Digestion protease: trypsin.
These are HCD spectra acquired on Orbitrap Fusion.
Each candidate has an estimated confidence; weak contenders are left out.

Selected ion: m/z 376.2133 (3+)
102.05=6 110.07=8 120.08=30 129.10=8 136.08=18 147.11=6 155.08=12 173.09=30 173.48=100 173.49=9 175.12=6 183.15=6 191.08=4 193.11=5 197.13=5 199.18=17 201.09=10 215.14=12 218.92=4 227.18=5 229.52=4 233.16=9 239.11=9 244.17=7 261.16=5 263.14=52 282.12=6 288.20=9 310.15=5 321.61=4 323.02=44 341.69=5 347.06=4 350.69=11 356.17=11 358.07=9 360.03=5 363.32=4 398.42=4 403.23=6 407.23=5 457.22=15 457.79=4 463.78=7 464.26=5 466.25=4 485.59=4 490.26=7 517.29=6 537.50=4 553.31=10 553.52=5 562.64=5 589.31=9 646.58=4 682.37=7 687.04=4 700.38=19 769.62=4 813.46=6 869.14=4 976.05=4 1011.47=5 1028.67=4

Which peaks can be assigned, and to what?
102.05: E immonium, 110.07: H immonium, 120.08: F immonium, 129.10: y_1-H2O, 147.11: y_1, 173.09: a_2, 201.09: b_2, 244.17: y_2, 310.15: int AHT, 341.69: y_6-H2O^2+, 350.69: y_6^2+, 356.17: int FAH, 407.23: y_7^2+, 457.22: int FAHT, 463.78: y_8^2+, 464.26: y_4-H2O, 553.31: y_5, 682.37: y_6-H2O, 700.38: y_6, 813.46: y_7

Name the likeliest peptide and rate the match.
1. AELLFAHTPK | near certain

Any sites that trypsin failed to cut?
Zero.

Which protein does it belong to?
RWD domain-containing protein (CHLRE_03g201776v5, A0A2K3DZN2), residues 61 to 70.

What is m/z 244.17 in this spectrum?
The peak at m/z 244.17 is y_2: the last 2 residues (PK), charge 1+.

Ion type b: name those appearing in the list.
b2.